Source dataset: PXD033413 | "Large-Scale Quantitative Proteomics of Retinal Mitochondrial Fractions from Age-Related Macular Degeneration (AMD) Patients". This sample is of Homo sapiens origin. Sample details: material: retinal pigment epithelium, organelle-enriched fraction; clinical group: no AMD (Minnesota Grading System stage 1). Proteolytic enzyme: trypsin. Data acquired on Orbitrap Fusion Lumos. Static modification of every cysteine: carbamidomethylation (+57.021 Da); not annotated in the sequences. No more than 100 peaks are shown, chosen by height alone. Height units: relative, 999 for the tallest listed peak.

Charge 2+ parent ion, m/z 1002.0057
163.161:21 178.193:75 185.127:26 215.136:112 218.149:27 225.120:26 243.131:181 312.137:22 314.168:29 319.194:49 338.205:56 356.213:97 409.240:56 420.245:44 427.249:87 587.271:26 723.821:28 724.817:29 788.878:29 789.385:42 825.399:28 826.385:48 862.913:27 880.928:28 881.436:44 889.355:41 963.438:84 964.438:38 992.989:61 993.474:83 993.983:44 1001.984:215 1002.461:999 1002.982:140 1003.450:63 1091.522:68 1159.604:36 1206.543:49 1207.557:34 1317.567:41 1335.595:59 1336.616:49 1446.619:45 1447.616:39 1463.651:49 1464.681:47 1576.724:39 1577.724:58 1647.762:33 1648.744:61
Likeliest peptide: ELIALQEDKHNYETTAK
Probability: 99%
Elemental formula: C87H139N23O31
Monoisotopic mass: 2002.0007 Da
Matched intensity: 49%
Cleavages seen: 12 of 16
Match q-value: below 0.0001
Protein match: Sarcolemmal membrane-associated protein (SLMAP, Q14BN4)
Residues whose order the peaks leave open: E1-L2, N11-E13, A16-K17
Fragment assignments: 218.149 -> y2; 319.194 -> y3; 420.245 -> y4; 826.385 -> y7; 963.438 -> y8; 1091.522 -> y9; 1206.543 -> y10; 1335.595 -> y11; 1463.651 -> y12; 1576.724 -> y13; 788.878 -> y13^2; 1647.762 -> y14; 880.928 -> y15^2; 243.131 -> b2; 356.213 -> b3; 427.249 -> b4; 1317.567 -> y11-H2O; 1446.619 -> y12-NH3; 723.821 -> y12-NH3^2; 225.120 -> b2-H2O; 338.205 -> b3-H2O; 409.240 -> b4-H2O; 1159.604 -> b10-H2O; 215.136 -> a2; 992.989 -> prec-H2O^2; 993.474 -> prec-NH3^2; 185.127 -> int IA; 789.385 -> y13^2 13C; 881.436 -> y15^2 13C; 964.438 -> y8 13C; 993.983 -> prec-NH3^2 13C; 1447.616 -> y12-NH3 13C; 1577.724 -> y13 13C